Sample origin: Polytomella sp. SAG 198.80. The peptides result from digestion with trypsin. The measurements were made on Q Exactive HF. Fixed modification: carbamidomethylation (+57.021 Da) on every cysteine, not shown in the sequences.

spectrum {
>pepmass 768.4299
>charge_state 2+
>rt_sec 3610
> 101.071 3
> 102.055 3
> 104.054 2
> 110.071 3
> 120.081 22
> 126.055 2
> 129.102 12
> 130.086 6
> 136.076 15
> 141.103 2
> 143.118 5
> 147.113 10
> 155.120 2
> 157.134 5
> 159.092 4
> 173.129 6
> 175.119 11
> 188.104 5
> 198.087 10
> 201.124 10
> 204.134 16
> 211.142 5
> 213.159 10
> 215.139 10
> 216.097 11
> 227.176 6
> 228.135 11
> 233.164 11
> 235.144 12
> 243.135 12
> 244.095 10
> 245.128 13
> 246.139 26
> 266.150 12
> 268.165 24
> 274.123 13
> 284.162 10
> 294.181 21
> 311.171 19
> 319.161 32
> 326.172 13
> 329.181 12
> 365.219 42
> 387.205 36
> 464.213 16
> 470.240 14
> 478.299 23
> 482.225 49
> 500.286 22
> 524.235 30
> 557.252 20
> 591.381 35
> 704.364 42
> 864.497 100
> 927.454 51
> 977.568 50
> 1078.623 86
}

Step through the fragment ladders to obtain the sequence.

Precursor m/z = 768.4299, charge = 2+, neutral mass = 1534.845 Da.

Stepping through the y ions from the C-terminus, beginning from water plus a proton (19.018):
y1 147.113: +128.095 = K
y2 294.181: +147.068 = F
y3 365.219: +71.038 = A
y4 478.299: +113.080 = L/I
y5 591.381: +113.082 = L/I
y7 864.497: +273.116 = a gap consistent with C(+57.02) + L/I, or S + W
y8 977.568: +113.071 = L/I
y9 1078.623: +101.055 = T
Remaining mass between the last y ion and MH+: 457.23 = residues left unassigned

b series from the N-terminal end, starting value H+ (1.007):
b2 216.097: +215.090 = a gap consistent with N + T, or Q + S
b3 329.181: +113.084 = L/I

Between the cleavages of b 329.181 and y 1078.623, by the precursor mass: 129.06 = E

So far the sequence reads (215.090 Da)LETL(273.116 Da)LLAFK, with masses in place of the unread parts. Any L could be I.

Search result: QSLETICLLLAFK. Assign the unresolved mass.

215.090: QS, 215.091 by calculation
273.116: C(cam)L, 273.115 by calculation
Calculated mass 1534.843 Da; observed 1534.845 Da.

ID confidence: high
Assignments:
* 101.07 = a1
* 102.06 = imm E
* 120.08 = imm F
* 129.10 = y1-H2O
* 130.09 = y1-NH3
* 147.11 = y1
* 173.13 = internal SL-CO
* 188.10 = a2
* 198.09 = b2-H2O
* 201.12 = internal SL
* 215.14 = internal TI
* 216.10 = b2
* 227.18 = internal LL
* 243.14 = internal LE
* 274.12 = internal IC
* 294.18 = y2
* 311.17 = b3-H2O
* 329.18 = b3
* 365.22 = y3
* 387.21 = internal ICL
* 478.30 = y4
* 500.29 = internal ICLL
* 591.38 = y5
* 864.50 = y7
* 927.45 = b8-H2O
* 977.57 = y8
* 1078.62 = y9